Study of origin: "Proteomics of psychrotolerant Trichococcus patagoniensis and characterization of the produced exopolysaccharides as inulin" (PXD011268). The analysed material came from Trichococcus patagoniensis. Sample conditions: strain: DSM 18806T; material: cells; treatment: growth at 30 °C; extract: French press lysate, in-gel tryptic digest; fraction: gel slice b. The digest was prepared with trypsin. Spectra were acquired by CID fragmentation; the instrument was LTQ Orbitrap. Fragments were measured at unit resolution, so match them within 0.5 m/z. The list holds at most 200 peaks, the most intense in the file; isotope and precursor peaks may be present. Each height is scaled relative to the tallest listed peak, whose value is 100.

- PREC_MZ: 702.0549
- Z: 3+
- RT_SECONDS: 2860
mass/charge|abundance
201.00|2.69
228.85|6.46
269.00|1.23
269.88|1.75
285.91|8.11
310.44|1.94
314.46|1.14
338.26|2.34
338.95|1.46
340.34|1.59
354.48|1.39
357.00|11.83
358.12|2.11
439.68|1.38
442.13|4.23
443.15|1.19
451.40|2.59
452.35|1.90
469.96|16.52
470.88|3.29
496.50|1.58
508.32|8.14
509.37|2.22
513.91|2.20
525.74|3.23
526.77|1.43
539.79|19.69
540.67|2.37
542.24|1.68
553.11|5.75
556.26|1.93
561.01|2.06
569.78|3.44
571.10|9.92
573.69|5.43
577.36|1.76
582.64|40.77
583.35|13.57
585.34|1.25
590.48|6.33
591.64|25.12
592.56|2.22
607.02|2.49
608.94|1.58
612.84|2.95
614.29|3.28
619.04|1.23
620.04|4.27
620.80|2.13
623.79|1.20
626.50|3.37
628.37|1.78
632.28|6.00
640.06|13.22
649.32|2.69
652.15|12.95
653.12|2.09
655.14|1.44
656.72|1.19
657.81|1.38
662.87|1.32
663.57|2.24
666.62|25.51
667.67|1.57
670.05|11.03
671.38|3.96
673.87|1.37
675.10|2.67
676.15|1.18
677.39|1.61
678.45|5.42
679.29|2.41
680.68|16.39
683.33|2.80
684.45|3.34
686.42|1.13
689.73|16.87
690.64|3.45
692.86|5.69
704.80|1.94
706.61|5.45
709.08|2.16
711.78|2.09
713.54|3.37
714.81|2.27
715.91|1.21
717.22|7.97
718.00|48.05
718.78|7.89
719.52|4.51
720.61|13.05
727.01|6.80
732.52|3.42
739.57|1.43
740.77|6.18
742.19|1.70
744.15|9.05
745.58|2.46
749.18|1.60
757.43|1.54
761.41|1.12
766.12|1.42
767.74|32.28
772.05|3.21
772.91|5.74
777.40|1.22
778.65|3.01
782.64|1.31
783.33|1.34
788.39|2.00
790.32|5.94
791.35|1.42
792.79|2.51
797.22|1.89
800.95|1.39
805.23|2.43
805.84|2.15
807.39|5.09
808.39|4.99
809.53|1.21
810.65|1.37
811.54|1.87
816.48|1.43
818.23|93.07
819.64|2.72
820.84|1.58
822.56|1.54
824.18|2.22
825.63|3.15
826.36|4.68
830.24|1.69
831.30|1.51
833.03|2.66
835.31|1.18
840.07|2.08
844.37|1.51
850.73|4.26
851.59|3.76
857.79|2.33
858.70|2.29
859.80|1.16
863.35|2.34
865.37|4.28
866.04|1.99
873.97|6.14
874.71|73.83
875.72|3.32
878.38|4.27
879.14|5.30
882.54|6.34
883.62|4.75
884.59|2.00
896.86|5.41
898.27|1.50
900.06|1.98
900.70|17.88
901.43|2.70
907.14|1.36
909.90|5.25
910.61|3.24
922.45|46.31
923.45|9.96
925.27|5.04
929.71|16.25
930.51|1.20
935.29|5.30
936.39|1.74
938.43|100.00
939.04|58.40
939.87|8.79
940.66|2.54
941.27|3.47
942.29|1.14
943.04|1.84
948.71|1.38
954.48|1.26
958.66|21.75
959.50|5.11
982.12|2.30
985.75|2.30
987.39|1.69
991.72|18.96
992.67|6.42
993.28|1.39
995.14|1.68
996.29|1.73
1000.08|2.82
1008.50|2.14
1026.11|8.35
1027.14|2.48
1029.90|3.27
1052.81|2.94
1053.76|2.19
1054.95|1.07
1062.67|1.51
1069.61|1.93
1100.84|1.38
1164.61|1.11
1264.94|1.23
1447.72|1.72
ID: DLGALTVGVVTRPFTFEGPK (prob. 0.99)
Precursor error: +3.1 ppm
Share of listed intensity explained: 51%
Cleavages seen: 10 of 19
From protein: Cell division protein FtsZ (ftsZ, A0A2T5IR51)
Protein positions: 124-143
Peak labels: 228.85 b2, 285.91 b3, 357.00 b4, 358.12 b4 M+1, 469.96 b5, 470.88 b5 M+1, 539.79 y9(2+) or y15-H2O(3+), 571.10 b6, 582.64 b12-H2O(2+), 583.35 y16(3+) or b12-NH3(2+), 591.64 b12(2+), 640.06 b13(2+) or y11(2+), 652.15 b7-H2O, 653.12 b7-H2O M+1, 670.05 b7, 680.68 y12-NH3(2+) or y12-H2O(2+), 689.73 y12(2+), 718.00 y13(2+), 767.74 y14(2+), 818.23 y15(2+), 826.36 b9, 874.71 y16(2+), 922.45 y8, 923.45 y8 M+1, 925.27 b10, 929.71 y18-H2O(2+) or y18-NH3(2+), 938.43 y18(2+)